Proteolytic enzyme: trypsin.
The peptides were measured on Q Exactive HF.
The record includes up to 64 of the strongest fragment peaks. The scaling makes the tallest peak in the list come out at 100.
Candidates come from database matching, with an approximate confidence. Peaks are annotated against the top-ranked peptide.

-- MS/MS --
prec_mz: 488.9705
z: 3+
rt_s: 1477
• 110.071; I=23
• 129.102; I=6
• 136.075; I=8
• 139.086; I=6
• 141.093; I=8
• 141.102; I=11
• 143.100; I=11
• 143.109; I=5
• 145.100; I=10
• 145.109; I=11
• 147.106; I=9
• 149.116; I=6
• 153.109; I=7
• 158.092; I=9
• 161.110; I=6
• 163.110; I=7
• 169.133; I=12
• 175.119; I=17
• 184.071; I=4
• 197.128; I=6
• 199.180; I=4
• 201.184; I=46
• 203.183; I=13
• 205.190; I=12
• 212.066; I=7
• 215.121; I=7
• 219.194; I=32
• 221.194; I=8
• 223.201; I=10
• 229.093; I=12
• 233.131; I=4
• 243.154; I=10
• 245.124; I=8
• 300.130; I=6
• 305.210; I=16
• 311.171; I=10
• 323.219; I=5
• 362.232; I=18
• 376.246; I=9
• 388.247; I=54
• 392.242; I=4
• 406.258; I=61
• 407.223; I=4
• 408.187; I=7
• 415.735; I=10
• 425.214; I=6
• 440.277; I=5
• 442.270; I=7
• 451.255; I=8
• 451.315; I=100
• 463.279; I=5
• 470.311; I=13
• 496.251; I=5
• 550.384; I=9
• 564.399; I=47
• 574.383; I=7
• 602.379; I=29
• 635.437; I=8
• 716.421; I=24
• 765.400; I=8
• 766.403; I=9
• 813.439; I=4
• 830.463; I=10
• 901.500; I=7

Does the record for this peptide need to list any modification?
Affirmative: an iTRAQ 8-plex tag on the N-terminus and an iTRAQ 8-plex tag on K8.

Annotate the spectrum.
300.13 [NNA internal] | 305.21 [tag ion] | 311.17 [PVN internal] | 406.26 [b1] | 425.21 [PVNN internal] | 451.32 [y1] | 496.25 [PVNNA internal] | 564.40 [y2] | 574.38 [a3] | 602.38 [b3] | 635.44 [y3] | 716.42 [b4] | 813.44 [b5-NH3] | 830.46 [b5] | 901.50 [b6]

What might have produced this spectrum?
{"(itraq8)-TPVNNALK(itraq8)": "almost certain"}

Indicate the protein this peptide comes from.
Uncharacterized protein (LOC123102745, A0A3B6KEP5), residues 363 to 370; the same sequence is also encoded elsewhere (other genes: 5).

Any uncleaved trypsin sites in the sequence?
Zero.

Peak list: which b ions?
b1, b3, b4, b5 and b6.

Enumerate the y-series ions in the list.
y1, y2 and y3.